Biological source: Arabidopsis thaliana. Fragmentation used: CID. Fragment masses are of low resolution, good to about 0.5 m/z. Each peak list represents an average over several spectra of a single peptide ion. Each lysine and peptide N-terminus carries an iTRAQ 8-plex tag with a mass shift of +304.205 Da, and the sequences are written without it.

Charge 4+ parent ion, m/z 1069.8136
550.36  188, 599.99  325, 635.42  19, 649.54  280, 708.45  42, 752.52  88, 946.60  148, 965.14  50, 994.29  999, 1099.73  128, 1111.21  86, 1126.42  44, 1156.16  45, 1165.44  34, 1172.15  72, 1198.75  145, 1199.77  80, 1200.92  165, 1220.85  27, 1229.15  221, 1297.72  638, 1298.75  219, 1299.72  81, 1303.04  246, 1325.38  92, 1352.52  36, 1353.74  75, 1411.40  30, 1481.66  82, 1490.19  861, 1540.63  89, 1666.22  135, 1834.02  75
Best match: VAASGFYVVVPDYFGGDPYNPSNQDRPIPVWIK
How sure: 90%
Modified residues: only the fixed ones | Elemental formula: C187[13C]14H295N47[15N]2O54 | Matched intensity: 83% | Bond coverage: 8 of 32 | Residues the ladder does not order: V1-V8, P11-Y13, D17-I28, P29-K33
Assignments:
550.36  188 <b8++>, 599.99  325 <b9++>, 635.42  19 <none>, 649.54  280 <b10++>, 708.45  42 <none>, 752.52  88 <none>, 946.60  148 <y5>, 965.14  50 <none>, 994.29  999 <y23+++>, 1099.73  128 <b8>, 1111.21  86 <none>, 1126.42  44 <none>, 1156.16  45 <none>, 1165.44  34 <none>, 1172.15  72 <y17++>, 1198.75  145 <b9>, 1199.77  80 <b9 iso1>, 1200.92  165 <y18++>, 1220.85  27 <none>, 1229.15  221 <y19++>, 1297.72  638 <b10>, 1298.75  219 <b10 iso1>, 1299.72  81 <none>, 1303.04  246 <y20++>, 1325.38  92 <none>, 1352.52  36 <none>, 1353.74  75 <none>, 1411.40  30 <none>, 1481.66  82 <none>, 1490.19  861 <y23++>, 1540.63  89 <none>, 1666.22  135 <b28++>, 1834.02  75 <none>